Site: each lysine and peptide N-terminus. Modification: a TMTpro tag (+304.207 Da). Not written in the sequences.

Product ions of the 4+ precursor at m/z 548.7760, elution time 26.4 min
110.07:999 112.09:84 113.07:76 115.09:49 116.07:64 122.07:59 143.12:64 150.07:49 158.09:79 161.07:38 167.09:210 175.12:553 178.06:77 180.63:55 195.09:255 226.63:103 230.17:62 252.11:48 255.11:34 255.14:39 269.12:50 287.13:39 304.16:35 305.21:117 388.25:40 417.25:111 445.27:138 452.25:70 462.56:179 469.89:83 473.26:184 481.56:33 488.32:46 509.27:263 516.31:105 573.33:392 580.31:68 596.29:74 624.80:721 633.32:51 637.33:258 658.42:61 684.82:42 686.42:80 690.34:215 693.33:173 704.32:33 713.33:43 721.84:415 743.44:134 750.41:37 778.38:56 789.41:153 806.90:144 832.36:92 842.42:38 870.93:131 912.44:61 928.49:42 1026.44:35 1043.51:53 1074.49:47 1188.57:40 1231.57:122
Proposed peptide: M[Oxidation]GAGLGHGMDRVGSEIER
Estimated confidence: secure, 99%
PTMs: oxidation on M1 | Theoretical neutral mass: 2191.0799 Da | Precursor mass error: -2.3 ppm
Annotation:
mz,ion
110.07,H immonium
112.09,R-NH3 immonium
158.09,y1-NH3+
167.09,GH-CO internal
175.12,y1+
195.09,GH internal
252.11,GHG internal
287.13,y2-NH3+
304.16,y2+
305.21,cleaved tag
417.25,y3+
445.27,b2-CH4SO+
452.25,b1+
462.56,y12+++
473.26,y8++
481.56,y13+++
509.27,b2+
516.31,b3-CH4SO+
573.33,b4-CH4SO+
580.31,b3+
596.29,y10++
624.80,y11++
633.32,y5+
637.33,b4+
684.82,y12-NH3++
686.42,b5-CH4SO+
690.34,y6+
693.33,y12++
713.33,y13-NH3++
721.84,y13++
743.44,b6-CH4SO+
750.41,b5+
778.38,y14++
789.41,y7+
806.90,y15++
842.42,y16++
870.93,y17++
928.49,y8-NH3+
1043.51,y9-NH3+
1231.57,y11-NH3+

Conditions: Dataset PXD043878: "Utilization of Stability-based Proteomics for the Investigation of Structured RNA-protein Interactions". Origin (species): Homo sapiens. enzyme=trypsin. These are HCD spectra acquired on Orbitrap Exploris 480.